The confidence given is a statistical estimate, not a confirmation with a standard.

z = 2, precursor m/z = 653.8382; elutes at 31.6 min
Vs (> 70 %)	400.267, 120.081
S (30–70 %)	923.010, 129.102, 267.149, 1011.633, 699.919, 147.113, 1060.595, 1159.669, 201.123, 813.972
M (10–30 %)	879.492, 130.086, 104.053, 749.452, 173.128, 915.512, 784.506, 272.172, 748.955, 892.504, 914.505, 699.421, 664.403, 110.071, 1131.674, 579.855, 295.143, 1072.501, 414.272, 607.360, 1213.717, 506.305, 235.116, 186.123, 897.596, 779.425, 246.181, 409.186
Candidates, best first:
1. QSQLKGMLDSLS 60%
Precursor neutral mass: 1305.662 Da
Identified fragments: 104.05: M immonium | 201.12: y2-H2O
Probably co-isolated: FFNLTRLPAVK (2+), giving 147.11: y1 | 246.18: y2 | 295.14: b2 | 409.19: b3 | 414.27: y4 | 779.43: b6 | 784.51: y7 | 892.50: b7 | 1011.63: y9 | 1060.60: b9 | 1159.67: b10

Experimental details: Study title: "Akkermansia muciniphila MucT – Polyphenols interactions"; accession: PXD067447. Source species: Akkermansia muciniphila ATCC BAA-835. Sample details: strain: MucT (ATCC BAA-835); material: cells; medium: basal medium; treatment: vehicle control; time: 21 h. Proteins were cut into peptides with trypsin. Spectra were recorded on Orbitrap Exploris 480 using HCD fragmentation.